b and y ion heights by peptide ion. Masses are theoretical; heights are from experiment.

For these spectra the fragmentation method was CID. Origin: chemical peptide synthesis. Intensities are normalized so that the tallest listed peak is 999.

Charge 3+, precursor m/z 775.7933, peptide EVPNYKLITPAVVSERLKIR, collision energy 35
(229.118 8) b2+, (265.195 3) y4++
(288.203 14) y2+, (326.171 9) b3+
(343.245 80) y5++, (366.190 5) b6++
(416.298 11) y3+, (440.214 9) b4+
(451.283 7) y7++, (479.274 4) b8++
(500.817 13) y8++, (529.382 21) y4+
(550.351 11) y9++, (578.324 11) b10++
(603.277 48) b5+, (613.843 17) b11++
(634.396 115) y11++, (663.377 62) b12++
(684.920 281) y12++, (685.483 280) y5+
(731.372 38) b6+, (741.462 573) y13++
(756.427 60) b14++, (798.004 849) y14++
(814.526 12) y6+, (844.456 57) b7+
(862.051 999) y15++, (901.558 26) y7+
(943.583 482) y16++, (955.541 16) b17++
(957.540 57) b8+, (1000.604 189) y17++
(1000.626 189) y8+, (1019.588 23) b18++
(1049.131 750) y18++, (1058.588 60) b9+
(1076.130 69) b19++, (1098.665 29) y19++
(1099.695 11) y9+, (1155.641 2) b10+
(1170.732 6) y10+, (1226.678 3) b11+
(1267.784 6) y11+, (1325.746 5) b12+
(1368.832 3) y12+, (1424.815 1) b13+
(1511.847 1) b14+, (1595.000 1) y14+
(1640.889 5) b15+

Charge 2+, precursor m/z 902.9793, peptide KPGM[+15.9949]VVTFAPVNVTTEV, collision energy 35
(283.176 2) b3+, (348.177 38) y3+
(430.212 14) b4+, (449.224 83) y4+
(474.255 5) b9++, (522.781 5) b10++
(529.280 40) b5+, (548.293 25) y5+
(572.315 5) b11++, (628.349 174) b6+
(629.337 88) b12++, (662.336 65) y6+
(678.871 174) b13++, (729.395 279) b14++
(729.396 279) b7+, (779.919 161) b15++
(844.440 655) b16++, (858.457 736) y8+
(876.465 416) b8+, (929.494 249) y9+
(947.502 999) b9+, (1044.555 16) b10+
(1076.562 61) y10+, (1143.623 264) b11+
(1177.610 110) y11+, (1257.666 112) b12+
(1276.678 22) y12+, (1356.734 484) b13+
(1375.747 4) y13+, (1457.782 163) b14+
(1522.782 1) y14+, (1558.830 36) b15+
(1579.804 21) y15+, (1676.856 1) y16+
(1687.872 1) b16+

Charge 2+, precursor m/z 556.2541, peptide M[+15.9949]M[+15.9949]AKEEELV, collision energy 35
(231.170 57) y2+, (247.609 1) b4++
(295.078 30) b2+, (312.130 3) b5++
(360.213 8) y3+, (366.115 16) b3+
(376.651 24) b6++, (409.219 9) y7++
(441.173 149) b7++, (482.736 2) y8++
(489.255 39) y4+, (494.210 15) b4+
(497.715 999) b8++, (618.298 3) y5+
(623.253 16) b5+, (746.393 18) y6+
(752.295 32) b6+, (817.430 51) y7+
(881.338 205) b7+, (964.466 2) y8+
(994.422 67) b8+

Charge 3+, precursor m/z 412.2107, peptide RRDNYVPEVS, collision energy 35
(157.108 7) b2++, (205.118 65) y2+
(214.622 11) b3++, (271.643 2) b4++
(313.210 24) b2+, (334.161 3) y3+
(353.175 9) b5++, (428.236 2) b3+
(431.214 7) y4+, (451.236 8) b7++
(515.757 533) b8++, (530.282 3) y5+
(542.279 1) b4+, (565.291 999) b9++
(693.345 2) y6+, (705.343 1) b5+
(804.411 1) b6+, (807.388 1) y7+
(901.464 1) b7+

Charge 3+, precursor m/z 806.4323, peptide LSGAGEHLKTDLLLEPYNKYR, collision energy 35
(258.145 5) b3+, (329.182 10) b4+
(338.182 23) y2+, (372.195 4) y5++
(383.198 4) b8++, (386.203 5) b5+
(420.722 241) y6++, (447.246 5) b9++
(466.277 36) y3+, (485.243 14) y7++
(515.246 15) b6+, (541.785 58) y8++
(555.283 57) b11++, (580.320 65) y4+
(598.327 57) y9++, (611.825 142) b12++
(652.305 73) b7+, (654.869 188) y10++
(668.367 251) b13++, (712.383 31) y11++
(724.909 256) b14++, (743.383 76) y5+
(762.906 143) y12++, (765.389 87) b8+
(789.430 340) b15++, (826.954 124) y13++
(837.957 17) b16++, (840.436 999) y6+
(883.496 132) y14++, (893.484 51) b9+
(919.488 5) b17++, (952.025 373) y15++
(969.479 420) y7+, (976.510 21) b18++
(994.532 13) b10+, (1016.547 79) y16++
(1040.557 24) b19++, (1045.057 260) y17++
(1080.576 40) y18++, (1082.563 294) y8+
(1109.087 333) y19++, (1109.559 333) b11+
(1122.089 28) b20++, (1152.603 59) y20++
(1195.647 40) y9+, (1222.643 62) b12+
(1308.731 10) y10+, (1335.727 55) b13+
(1423.758 5) y11+, (1448.811 35) b14+
(1524.806 6) y12+, (1577.853 65) b15+
(1652.901 5) y13+, (1765.985 1) y14+

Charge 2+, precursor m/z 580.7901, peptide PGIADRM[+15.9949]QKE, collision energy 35
(155.081 1) b2+, (268.166 87) b3+
(276.155 38) y2+, (339.203 59) b4+
(354.179 3) y5++, (379.187 10) b7++
(404.214 13) y3+, (411.692 15) y6++
(443.216 37) b8++, (447.211 26) y7++
(454.230 263) b5+, (503.753 100) y8++
(507.263 999) b9++, (532.264 125) y9++
(551.249 42) y4+, (610.331 36) b6+
(707.350 240) y5+, (757.366 36) b7+
(822.377 171) y6+, (885.425 83) b8+
(893.415 128) y7+, (1006.499 11) y8+
(1013.520 13) b9+, (1063.520 14) y9+